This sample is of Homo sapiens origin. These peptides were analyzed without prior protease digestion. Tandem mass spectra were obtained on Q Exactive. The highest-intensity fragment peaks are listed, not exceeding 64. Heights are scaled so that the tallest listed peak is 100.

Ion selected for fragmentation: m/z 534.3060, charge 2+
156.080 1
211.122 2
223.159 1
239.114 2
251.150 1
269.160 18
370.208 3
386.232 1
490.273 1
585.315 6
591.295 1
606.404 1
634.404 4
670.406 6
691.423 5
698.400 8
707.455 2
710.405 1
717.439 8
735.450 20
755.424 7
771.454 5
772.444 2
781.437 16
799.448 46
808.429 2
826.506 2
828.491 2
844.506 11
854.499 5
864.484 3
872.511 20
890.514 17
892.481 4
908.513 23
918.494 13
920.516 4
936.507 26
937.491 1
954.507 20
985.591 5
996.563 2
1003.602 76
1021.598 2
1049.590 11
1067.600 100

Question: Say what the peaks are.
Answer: 269.160 -> y2 +HI, 370.208 -> y3 +T, 996.563 -> y8, 585.315 -> b5, 698.400 -> b6 +I, 799.448 -> b7 +T, 936.507 -> b8 +H, 251.150 -> y2-H2O, 490.273 -> y8-NH3++, 634.404 -> b6-CH4SO, 735.450 -> b7-CH4SO, 781.437 -> b7-H2O, 872.511 -> b8-CH4SO, 918.494 -> b8-H2O, 670.406 -> a6, 771.454 -> a7, 908.513 -> a8, 1067.600 -> p

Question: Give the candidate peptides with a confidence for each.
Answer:
1) APRLM(+15.99)ITHI: 99%

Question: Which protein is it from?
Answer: Structural maintenance of chromosomes protein 4 (SMC4, Q9NTJ3), residues 79 to 87.